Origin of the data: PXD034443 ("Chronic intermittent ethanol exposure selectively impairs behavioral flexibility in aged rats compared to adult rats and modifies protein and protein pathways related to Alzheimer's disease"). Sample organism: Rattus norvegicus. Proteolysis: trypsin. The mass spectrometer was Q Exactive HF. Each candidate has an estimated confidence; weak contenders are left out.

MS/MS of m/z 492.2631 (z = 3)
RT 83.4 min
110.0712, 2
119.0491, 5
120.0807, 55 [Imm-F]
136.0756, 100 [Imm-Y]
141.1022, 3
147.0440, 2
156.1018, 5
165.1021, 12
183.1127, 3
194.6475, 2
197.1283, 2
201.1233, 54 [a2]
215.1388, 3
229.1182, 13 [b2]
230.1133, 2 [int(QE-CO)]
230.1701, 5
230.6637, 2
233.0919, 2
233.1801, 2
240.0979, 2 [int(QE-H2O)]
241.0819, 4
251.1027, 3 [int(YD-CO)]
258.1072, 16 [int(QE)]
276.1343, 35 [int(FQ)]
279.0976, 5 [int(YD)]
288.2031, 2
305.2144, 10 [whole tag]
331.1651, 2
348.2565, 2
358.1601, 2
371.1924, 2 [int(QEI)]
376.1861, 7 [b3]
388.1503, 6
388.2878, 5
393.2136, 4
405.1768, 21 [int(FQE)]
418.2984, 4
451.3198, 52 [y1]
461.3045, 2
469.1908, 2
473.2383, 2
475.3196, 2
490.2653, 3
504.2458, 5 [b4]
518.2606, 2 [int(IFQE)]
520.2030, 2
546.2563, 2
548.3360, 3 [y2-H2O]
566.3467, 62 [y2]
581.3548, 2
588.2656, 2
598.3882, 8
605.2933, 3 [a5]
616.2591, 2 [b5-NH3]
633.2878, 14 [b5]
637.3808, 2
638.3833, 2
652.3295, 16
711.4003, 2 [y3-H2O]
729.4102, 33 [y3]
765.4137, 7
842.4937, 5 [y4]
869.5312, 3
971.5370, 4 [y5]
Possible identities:
* DIFQEIYDK(+304.21) [high]
Precursor error: -0.1 ppm
Explained intensity: 80%
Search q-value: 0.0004